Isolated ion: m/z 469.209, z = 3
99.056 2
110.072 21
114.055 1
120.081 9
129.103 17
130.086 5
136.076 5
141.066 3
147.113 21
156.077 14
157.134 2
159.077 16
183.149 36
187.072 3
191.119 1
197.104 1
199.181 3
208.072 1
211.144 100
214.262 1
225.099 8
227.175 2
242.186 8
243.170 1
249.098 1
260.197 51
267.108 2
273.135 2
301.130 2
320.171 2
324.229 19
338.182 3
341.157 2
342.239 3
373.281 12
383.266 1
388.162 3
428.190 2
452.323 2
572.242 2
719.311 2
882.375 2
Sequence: DALSHYFGSSGQH
Certainty: very likely
Mods: none | Formula: C61H84N18O21 | Calculated mass: 1404.6058 Da | Share of listed intensity explained: 22% | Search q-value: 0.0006 | From protein: Signal transduction protein TRAP (traP, Q7A2Q4) | Position in protein: 142-154 | Taxon: Staphylococcus aureus | Observed mass: 1404.605 Da | Cleavage: one end was not made by the enzyme | Residues whose order the peaks leave open: D1-A2, L3-H5, G8-S9, G11-Q12
Interpreted peaks: 110.07 imm(H) | 120.08 imm(F) | 136.08 imm(Y) | 156.08 y1 | 159.08 a2 | 187.07 b2 | 267.11 y2-NH3 | 320.17 int LSH-H2O | 338.18 int LSH | 341.16 y3 | 388.16 int SHY | 428.19 y4 | 572.24 y6 | 719.31 y7 | 882.38 y8

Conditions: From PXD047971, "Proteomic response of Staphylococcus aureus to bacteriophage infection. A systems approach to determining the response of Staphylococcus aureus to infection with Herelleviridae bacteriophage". The biological material was derived from Staphylococcus aureus. The study asks how a phage-resistant clinical Staphylococcus aureus strain of sequence type 239 responds to infection with a Herelleviridae phage. Exponential cultures were either infected with phage vB_SauM-515A1 at MOI 10 or left uninfected for 30 min, in three biological replicates, and analysed by proteomics alongside transcriptomics. Sample conditions: strain: SA191REV (sequence type 239); material: cells; medium: LB. The digesting enzyme was trypsin. Spectrometer: Q Exactive HF.